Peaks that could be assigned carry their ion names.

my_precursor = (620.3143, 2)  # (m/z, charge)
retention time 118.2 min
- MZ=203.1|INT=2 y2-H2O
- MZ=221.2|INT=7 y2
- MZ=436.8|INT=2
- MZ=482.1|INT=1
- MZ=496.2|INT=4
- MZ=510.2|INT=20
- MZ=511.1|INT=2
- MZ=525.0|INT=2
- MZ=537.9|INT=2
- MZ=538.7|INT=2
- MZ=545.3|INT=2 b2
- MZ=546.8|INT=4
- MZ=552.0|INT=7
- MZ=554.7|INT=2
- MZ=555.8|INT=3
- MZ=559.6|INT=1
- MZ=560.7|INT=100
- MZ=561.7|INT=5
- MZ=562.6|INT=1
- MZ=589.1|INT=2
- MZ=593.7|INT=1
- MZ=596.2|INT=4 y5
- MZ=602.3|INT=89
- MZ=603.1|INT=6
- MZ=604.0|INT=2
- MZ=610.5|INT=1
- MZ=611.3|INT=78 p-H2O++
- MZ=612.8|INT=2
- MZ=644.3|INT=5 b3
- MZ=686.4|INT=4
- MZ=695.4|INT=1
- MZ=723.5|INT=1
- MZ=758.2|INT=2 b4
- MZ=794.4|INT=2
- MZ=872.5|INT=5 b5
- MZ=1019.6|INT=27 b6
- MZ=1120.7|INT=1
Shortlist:
* [TMT6plex]-WEVNNFTT (almost certain)
Calculated monoisotopic mass: 1238.6134 Da
Explained intensity: 33%
Cleavages seen: 5 of 7
Protein: Isocitrate dehydrogenase [NADP] (PAPYR_1538, A0ABQ8USP9)
Peptide ends: one end was not made by the enzyme
Order not fixed by the main ion series: W1-E2

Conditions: The sample analysed here came from Paratrimastix pyriformis. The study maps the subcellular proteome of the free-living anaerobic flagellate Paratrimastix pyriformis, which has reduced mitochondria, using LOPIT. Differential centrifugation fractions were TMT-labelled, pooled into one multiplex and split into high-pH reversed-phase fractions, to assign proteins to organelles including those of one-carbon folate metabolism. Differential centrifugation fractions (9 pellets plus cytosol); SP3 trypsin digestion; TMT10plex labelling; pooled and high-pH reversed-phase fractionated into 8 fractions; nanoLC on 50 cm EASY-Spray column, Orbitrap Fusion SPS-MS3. Conditions of this sample: material: cells; tmt channels: differential centrifugation subcellular fractions (LOPIT). Proteolytic enzyme: trypsin. Acquired on Orbitrap Fusion with CID. Fragment masses are of low resolution, good to about 0.5 m/z.